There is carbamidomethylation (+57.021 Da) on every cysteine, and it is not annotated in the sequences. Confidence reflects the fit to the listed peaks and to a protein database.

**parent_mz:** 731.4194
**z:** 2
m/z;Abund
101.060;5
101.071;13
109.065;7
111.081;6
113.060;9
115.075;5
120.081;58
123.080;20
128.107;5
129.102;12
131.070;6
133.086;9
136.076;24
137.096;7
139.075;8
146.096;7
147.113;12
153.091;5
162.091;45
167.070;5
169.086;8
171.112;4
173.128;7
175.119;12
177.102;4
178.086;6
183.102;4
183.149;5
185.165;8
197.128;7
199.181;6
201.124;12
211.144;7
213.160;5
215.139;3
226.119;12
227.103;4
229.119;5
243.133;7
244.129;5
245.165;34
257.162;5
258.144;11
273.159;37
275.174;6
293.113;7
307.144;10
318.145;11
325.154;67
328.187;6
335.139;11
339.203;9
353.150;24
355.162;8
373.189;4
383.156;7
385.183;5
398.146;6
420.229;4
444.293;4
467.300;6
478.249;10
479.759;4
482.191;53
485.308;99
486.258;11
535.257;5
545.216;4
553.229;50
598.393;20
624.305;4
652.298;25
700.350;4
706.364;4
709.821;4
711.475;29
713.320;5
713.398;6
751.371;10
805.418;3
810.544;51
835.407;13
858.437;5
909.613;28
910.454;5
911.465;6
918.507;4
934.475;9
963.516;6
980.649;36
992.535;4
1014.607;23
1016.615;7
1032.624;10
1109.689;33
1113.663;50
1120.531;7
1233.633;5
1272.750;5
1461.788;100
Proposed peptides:
* [Acetyl]-FYEAVVLLPLQK	0.90
PTMs: acetylation on the N-terminus
Molecular formula: C72H112N14O18
Theoretical neutral mass: 1460.8279 Da
Mass error: -2.5 ppm
Share of listed intensity explained: 54%
Bonds covered: 10 of 11
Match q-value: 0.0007
Precursor neutral mass: 1460.824 Da
Annotated peaks:
m/z 147.113: y1
m/z 275.174: y2
m/z 485.308: y4
m/z 598.393: y5
m/z 711.475: y6
m/z 810.544: y7
m/z 909.613: y8
m/z 980.649: y9
m/z 1109.689: y10
m/z 1272.750: y11
m/z 353.150: b2
m/z 482.191: b3
m/z 553.229: b4
m/z 652.298: b5
m/z 751.371: b6
m/z 129.102: y1-18
m/z 257.162: y2-18
m/z 258.144: y2-17
m/z 467.300: y4-18
m/z 335.139: b2-18
m/z 162.091: a1
m/z 325.154: a2
m/z 624.305: a5
m/z 171.112: internal AV
m/z 183.149: internal LP-28
m/z 185.165: internal VL-28
m/z 211.144: internal LP
m/z 213.160: internal VL
m/z 293.113: internal YE
m/z 339.203: internal PLQ
m/z 101.071: Imm-Q
m/z 120.081: Imm-F
m/z 136.076: Imm-Y

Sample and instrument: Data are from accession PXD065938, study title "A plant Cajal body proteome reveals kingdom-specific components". Sample origin: Nicotiana benthamiana. Sample details: material: leaf nuclear fractions and isolated Cajal bodies; extract: fluorescence-activated sorted nuclei and particles, crosslink reversed; method: label-free, Orbitrap Exploris 480, top20 HCD; pooled peak list. The protease here was trypsin. Fragment m/z values are singly charged equivalents where a charge could be assigned, and as recorded otherwise.